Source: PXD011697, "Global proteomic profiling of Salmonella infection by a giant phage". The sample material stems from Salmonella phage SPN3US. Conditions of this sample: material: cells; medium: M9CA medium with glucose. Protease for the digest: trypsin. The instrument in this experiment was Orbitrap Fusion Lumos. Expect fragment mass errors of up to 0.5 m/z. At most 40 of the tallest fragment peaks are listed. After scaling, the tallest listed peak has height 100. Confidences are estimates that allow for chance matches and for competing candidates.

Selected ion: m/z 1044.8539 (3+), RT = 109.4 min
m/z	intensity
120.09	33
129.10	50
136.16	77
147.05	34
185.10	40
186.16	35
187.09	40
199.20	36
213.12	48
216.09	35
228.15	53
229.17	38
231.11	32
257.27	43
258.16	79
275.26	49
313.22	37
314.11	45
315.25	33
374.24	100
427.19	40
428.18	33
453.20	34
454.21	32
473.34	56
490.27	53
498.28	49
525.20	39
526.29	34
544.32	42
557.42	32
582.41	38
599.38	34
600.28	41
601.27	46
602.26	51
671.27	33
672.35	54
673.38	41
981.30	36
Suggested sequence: ETTNNGQEDYYTITELFNKDVLAVVQK
How sure: 0.90
Mods: none
Molecular formula: C138H214N34O49
Theoretical neutral mass: 3131.5299 Da
Mass error: +3.2 ppm
Bonds covered: 6 of 26
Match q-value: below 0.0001
Protein match: Uncharacterized protein (SPN3US_0022, G5DEB5)
Protein positions: 123-149
Neutral mass: 3131.540 Da
Peak annotations: 147.05 (y1 +K), 275.26 (y2 +Q), 374.24 (y3 +V), 473.34 (y4 +V), 544.32 (y5 +A), 231.11 (b2 +ET), 129.10 (y1-H2O), 257.27 (y2-H2O), 120.09 (immonium F), 136.16 (immonium Y)